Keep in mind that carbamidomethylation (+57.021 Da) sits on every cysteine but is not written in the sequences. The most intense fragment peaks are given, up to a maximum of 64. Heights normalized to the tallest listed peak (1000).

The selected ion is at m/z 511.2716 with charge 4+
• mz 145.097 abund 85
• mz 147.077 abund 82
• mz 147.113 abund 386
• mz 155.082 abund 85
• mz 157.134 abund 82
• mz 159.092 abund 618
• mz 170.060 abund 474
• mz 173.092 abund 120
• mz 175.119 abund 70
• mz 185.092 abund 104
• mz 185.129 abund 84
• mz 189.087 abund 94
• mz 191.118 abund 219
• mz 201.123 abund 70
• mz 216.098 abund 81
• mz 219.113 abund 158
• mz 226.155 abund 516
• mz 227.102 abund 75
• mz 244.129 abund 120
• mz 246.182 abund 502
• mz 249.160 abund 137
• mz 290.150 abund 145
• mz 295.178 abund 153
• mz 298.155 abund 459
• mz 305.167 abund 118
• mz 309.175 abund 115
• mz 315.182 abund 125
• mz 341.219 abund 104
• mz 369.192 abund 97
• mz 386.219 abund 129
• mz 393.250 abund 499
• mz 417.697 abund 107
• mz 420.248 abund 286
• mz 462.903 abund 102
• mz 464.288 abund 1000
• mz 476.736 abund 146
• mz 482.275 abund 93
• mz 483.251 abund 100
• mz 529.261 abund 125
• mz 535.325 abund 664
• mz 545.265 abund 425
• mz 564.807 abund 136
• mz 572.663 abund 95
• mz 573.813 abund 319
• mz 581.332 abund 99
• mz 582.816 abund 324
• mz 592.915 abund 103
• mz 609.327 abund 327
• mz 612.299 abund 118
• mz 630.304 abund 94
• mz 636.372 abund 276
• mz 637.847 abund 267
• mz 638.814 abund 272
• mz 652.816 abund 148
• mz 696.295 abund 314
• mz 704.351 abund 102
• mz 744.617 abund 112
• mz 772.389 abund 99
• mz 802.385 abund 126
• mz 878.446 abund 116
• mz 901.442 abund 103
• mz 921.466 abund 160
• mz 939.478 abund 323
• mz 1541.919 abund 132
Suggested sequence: WKALYTDPKSSETAAFVK, confident, 99%
PTMs: none | Molecular formula: C95H144N22O28 | Calculated monoisotopic mass: 2041.0520 Da | Matched intensity: 60% | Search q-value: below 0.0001 | Measured neutral mass: 2041.057 Da | Residues whose order the peaks leave open: W1-K2, Y5-D7, P8-K9, S10-E12
What each peak is:
* 145.10 = int(TA-CO)
* 147.11 = y1
* 155.08 = int(TA-H2O)
* 157.13 = int(AL-CO)
* 159.09 = imm W
* 173.09 = int(TA)
* 185.13 = int(AL)
* 191.12 = int(AF-CO)
* 219.11 = int(AF)
* 226.16 = int(PK)
* 244.13 = int(TAA)
* 246.18 = y2
* 290.15 = int(AAF)
* 298.16 = b2-NH3
* 315.18 = b2
* 369.19 = b3-NH3
* 386.22 = b3
* 393.25 = y3
* 464.29 = y4
* 482.28 = b4-NH3
* 529.26 = int(PKSSE)
* 535.33 = y5
* 573.81 = y11-H2O^2
* 582.82 = y11^2
* 636.37 = y6
* 772.39 = y14^2
* 878.45 = b7
* 921.47 = y9-H2O
* 939.48 = y9

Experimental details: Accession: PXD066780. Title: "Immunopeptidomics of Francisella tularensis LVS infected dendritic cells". No protease was added before measurement. These spectra were measured on Q Exactive.